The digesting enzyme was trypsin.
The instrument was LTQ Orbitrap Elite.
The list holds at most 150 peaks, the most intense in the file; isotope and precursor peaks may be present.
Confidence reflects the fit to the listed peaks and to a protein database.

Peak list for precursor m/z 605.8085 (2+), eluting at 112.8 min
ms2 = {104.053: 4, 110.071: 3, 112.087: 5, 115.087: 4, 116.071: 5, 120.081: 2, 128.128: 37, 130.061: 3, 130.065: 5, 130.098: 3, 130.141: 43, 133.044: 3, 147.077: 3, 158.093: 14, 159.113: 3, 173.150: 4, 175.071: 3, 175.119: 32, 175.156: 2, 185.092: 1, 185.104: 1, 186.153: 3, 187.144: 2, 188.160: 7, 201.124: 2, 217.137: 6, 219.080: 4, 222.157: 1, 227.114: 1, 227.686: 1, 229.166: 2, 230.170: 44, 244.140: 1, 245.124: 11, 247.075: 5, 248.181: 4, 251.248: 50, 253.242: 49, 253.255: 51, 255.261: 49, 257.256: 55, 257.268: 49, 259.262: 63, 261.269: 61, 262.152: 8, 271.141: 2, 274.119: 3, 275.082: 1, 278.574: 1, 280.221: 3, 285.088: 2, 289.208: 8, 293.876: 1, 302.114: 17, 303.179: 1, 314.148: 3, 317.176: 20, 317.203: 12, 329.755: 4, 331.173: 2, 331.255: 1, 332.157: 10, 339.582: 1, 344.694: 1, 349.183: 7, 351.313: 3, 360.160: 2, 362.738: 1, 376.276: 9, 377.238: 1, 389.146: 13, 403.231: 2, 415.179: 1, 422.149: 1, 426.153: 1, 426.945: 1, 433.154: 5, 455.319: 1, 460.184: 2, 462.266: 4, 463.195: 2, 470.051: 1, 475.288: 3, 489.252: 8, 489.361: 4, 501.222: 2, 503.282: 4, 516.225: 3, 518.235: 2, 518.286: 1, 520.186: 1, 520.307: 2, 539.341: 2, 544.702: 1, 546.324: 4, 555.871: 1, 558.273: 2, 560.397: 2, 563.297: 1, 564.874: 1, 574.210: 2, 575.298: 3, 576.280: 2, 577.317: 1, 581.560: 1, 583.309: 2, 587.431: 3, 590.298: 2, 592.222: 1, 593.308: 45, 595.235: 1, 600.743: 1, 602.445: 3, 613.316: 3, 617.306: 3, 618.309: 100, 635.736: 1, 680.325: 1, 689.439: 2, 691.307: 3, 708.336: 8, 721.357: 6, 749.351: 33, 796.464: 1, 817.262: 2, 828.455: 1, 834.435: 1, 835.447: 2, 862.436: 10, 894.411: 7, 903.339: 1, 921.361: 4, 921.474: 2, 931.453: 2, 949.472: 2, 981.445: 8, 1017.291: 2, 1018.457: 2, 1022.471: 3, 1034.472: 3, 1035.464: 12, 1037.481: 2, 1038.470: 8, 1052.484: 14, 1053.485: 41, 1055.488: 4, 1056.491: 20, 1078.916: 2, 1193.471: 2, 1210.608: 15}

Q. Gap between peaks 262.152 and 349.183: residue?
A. Measured gap 87.031 versus residue mass 87.032: a match to serine (S).

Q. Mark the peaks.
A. 175.119 is y1 | 262.152 is y2 | 349.183 is y3 | 462.266 is y4 | 593.308 is y5 | 708.336 is y6 | 894.411 is y7 | 317.203 is b1 | 503.282 is b2 | 618.309 is b3 | 749.351 is b4 | 862.436 is b5 | 949.472 is b6 | 158.093 is y1-NH3 | 244.140 is y2-H2O | 245.124 is y2-NH3 | 331.173 is y3-H2O | 332.157 is y3-NH3 | 575.298 is y5-H2O | 576.280 is y5-NH3 | 691.307 is y6-NH3 | 931.453 is b6-H2O | 289.208 is a1 | 475.288 is a2 | 721.357 is a4 | 834.435 is a5 | 921.474 is a6 | 1210.608 is precursor | 360.160 is DML internal | 433.154 is WDM internal | 104.053 is immonium M | 112.087 is immonium R-NH3 | 230.170 is intact tag | 128.128 is reporter | 130.141 is reporter

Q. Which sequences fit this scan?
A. [+229.1629]-SWDMLSSR (confident)

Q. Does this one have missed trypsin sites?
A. Missed sites: 0.

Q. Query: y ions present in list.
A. y1, y2, y3, y4, y5, y6 and y7.

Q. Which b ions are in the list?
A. b1, b2, b3, b4, b5 and b6.